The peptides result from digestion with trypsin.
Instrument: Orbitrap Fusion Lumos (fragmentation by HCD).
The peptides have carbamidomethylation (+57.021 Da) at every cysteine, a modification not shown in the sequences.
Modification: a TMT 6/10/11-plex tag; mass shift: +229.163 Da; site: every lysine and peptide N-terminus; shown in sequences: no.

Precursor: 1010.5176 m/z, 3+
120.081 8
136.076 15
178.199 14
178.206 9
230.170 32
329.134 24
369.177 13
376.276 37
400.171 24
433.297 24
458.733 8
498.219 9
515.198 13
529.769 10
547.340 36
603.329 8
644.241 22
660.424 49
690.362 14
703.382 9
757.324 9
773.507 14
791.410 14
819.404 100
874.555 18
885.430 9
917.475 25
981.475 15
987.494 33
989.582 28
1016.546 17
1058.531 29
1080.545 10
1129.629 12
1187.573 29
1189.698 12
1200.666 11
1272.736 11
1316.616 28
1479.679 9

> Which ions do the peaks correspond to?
{"imm(Y)": 136.08, "intact tag": 230.17, "int EPAA": 369.18, "y1": 376.28, "y2": 433.30, "int PAAEE": 498.22, "y3": 547.34, "b4": 603.33, "y4": 660.42, "b5": 690.36, "y5": 773.51, "a6": 791.41, "b6": 819.40, "y6": 874.56, "b8": 987.49, "y7": 989.58, "b9": 1058.53, "b10": 1187.57, "y9": 1189.70, "y10-CH4SO": 1272.74, "b11": 1316.62, "b12": 1479.68}

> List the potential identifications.
AQSSSEPAAEEYTLM[Oxidation]SIDTIINGK
Estimated probability: 99%
Close rivals: n/a

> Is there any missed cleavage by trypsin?
There are none.

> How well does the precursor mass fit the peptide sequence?
The deviation from the calculated m/z of 1010.5178 is -0.2 ppm.

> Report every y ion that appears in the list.
y1, y2, y3, y4, y5, y6, y7 and y9.

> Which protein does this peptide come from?
Glutamate--cysteine ligase catalytic subunit (Gclc, P97494), residues 504 to 527.